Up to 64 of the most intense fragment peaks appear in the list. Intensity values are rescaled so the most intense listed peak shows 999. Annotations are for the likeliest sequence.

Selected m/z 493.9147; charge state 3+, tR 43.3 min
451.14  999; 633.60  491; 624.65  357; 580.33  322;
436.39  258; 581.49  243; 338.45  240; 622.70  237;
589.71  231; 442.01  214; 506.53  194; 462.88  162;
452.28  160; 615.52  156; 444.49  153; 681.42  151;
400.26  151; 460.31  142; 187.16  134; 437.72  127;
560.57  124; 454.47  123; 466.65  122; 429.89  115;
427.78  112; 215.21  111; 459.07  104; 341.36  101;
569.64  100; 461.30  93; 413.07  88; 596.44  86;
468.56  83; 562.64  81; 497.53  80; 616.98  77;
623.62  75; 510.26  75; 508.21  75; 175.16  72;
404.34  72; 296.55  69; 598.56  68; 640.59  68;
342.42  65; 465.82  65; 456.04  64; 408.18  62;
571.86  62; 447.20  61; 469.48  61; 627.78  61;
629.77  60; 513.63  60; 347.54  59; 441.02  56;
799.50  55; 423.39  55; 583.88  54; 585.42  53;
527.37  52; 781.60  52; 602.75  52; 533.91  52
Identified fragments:
175.16  y1
187.16  a2
215.21  b2
341.36  y5(2+)
400.26  b7(2+)
423.39  b4-NH3
451.14  y3 or b8(2+)
569.64  y9(2+)
571.86  b10(2+)
580.33  y4
633.60  y10(2+)
681.42  y5
799.50  b7
Proposed peptide: TLKPDEDTEIYR
Probability: 99%
Next best: -
Modifications: none; Molecular formula: C64H102N16O24; Theoretical neutral mass: 1478.7253 Da; Error: -2.0 ppm; Share of listed intensity explained: 33%; Cleavages seen: 6 of 11; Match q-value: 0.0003; Protein: NADH-quinone oxidoreductase subunit C/D (nuoCD, D4GVF7); Position in protein: 481-492; Taxon: Haloferax volcanii

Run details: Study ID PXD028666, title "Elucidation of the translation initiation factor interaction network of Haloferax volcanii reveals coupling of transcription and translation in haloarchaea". The analysed material came from Haloferax volcanii. Sample conditions: material: cytoplasmic extract, nickel affinity eluate; extract: His6-tag co-affinity isolation, tryptic digest. Digested with trypsin. Measured on LTQ Orbitrap Velos (CID). Fragments were measured at unit resolution, so match them within 0.5 m/z.